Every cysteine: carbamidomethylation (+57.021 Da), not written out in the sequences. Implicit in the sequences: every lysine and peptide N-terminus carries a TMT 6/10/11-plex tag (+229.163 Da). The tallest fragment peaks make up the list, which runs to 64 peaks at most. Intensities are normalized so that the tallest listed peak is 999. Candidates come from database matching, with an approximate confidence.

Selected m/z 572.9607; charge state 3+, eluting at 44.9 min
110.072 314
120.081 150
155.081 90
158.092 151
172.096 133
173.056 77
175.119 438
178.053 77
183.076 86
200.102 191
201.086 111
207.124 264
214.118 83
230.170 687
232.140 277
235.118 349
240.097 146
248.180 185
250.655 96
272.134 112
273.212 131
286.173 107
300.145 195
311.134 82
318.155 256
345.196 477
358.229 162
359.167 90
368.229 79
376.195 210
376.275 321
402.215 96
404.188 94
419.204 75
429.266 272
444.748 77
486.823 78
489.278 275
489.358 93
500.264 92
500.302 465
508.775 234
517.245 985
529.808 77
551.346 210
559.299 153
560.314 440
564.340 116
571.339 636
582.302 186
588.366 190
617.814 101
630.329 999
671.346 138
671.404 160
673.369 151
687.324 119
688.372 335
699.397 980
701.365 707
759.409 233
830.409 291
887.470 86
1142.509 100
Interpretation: GDDLAEQAQALSNR
Confidence: 98%
Other candidates: none found
Formula: C67[13C]4H118N21[15N]O27
Calculated mass: 1715.8641 Da
Explained intensity: 42%
Measured neutral mass: 1715.860 Da
Order not fixed by the main ion series: G1-D2, S12-N13
Labelled peaks: 175.119 y1; 376.195 y3; 489.278 y4; 560.314 y5; 688.372 y6; 759.409 y7; 887.470 y8; 402.215 b2; 517.245 b3; 630.329 b4; 701.365 b5; 830.409 b6; 158.092 y1-NH3; 272.134 y2-NH3; 359.167 y3-NH3; 671.346 y6-NH3; 673.369 a5; 230.170 whole tag

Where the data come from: Proteins were digested with trypsin.